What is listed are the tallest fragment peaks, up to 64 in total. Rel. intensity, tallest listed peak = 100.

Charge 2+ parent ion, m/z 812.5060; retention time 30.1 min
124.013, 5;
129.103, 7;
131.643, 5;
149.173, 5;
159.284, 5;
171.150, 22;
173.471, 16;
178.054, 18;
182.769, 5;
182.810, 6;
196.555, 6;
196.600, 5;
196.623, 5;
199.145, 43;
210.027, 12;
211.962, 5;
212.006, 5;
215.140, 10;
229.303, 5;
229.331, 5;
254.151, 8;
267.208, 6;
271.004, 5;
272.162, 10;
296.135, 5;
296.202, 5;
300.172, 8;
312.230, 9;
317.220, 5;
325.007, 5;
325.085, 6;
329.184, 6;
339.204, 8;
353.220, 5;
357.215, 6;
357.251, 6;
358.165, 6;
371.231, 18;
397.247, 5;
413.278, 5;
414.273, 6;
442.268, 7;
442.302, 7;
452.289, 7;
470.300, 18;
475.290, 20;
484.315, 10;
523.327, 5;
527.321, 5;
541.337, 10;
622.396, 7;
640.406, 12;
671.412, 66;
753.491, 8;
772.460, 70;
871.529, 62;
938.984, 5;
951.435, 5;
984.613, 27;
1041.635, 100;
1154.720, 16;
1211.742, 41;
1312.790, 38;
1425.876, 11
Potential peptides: {"VVITGLGLVTPVGTGLK": 0.99}
Elemental formula: C75H134N18O21
Theoretical neutral mass: 1622.9971 Da
Mass error: +0.2 ppm
Intensity explained: 73%
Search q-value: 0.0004
Protein: 3-oxoacyl-(Acyl-carrier-protein) synthase, KASII (fabF_4, A0A2C9CK76)
Protein positions: 4-20
Neutral mass: 1622.997 Da
Residues whose order the peaks leave open: P11-V12, G13-T14, G15-K17
Matched peaks: y(11) = 1041.635, y(8) = 772.460, y(7) = 671.412, y(9) = 871.529, b(2) = 199.145, y(13) = 1211.742, y(14) = 1312.790, y(10) = 984.613, a(2) = 171.150, y(5) = 475.290, b(5) = 470.300, internal VITG = 371.231, y(12) = 1154.720, b(7) = 640.406, y(15) = 1425.876, internal ITG = 272.162, internal IT = 215.140, b(3) = 312.230, internal PVG = 254.151, b(8) = 753.491, a(5) = 442.302, b(7)-H2O = 622.396, b(5)-H2O = 452.289, y(1)-H2O = 129.103, internal TGLG = 329.184, b(4) = 413.278, internal VTPV = 397.247, y(3) = 317.220

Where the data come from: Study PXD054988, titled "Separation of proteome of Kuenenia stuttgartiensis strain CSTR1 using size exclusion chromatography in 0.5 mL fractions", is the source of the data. The biological material was derived from Candidatus Kuenenia stuttgartensis. The digestion used trypsin. Fragment spectra were generated by HCD and measured on Orbitrap Fusion.